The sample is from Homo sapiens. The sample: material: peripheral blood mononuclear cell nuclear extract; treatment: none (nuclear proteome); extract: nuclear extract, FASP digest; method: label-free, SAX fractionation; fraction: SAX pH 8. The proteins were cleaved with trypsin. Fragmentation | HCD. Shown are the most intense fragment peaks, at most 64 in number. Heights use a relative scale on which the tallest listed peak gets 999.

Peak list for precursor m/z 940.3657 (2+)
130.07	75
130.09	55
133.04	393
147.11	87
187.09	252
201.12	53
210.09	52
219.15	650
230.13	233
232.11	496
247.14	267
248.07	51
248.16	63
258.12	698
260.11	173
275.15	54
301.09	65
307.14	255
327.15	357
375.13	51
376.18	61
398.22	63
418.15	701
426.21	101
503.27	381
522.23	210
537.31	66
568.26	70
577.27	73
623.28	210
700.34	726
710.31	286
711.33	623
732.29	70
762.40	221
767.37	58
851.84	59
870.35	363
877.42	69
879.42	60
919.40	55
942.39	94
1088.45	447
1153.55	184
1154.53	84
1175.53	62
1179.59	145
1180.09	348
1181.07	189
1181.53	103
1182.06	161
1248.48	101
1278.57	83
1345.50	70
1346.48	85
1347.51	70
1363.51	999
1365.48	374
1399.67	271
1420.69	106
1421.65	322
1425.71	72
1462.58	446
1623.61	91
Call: AWC(cam)VN(deam)C(cam)FAC(cam)STC(cam)NTK
Est. probability: 99%
Alternatives: none
Formula: C76H114N22O26S4; Precursor mass error: +0.6 ppm
Peaks accounted for: 130.09 [y1-NH3], 133.04 [C(cam) immonium], 147.11 [y1], 230.13 [a2], 248.16 [y2], 258.12 [b2], 418.15 [b3], 522.23 [y4], 623.28 [y5], 710.31 [y6], 870.35 [y7], 1088.45 [y9], 1248.48 [y10], 1345.50 [y11-H2O], 1346.48 [y11-NH3], 1363.51 [y11], 1462.58 [y12]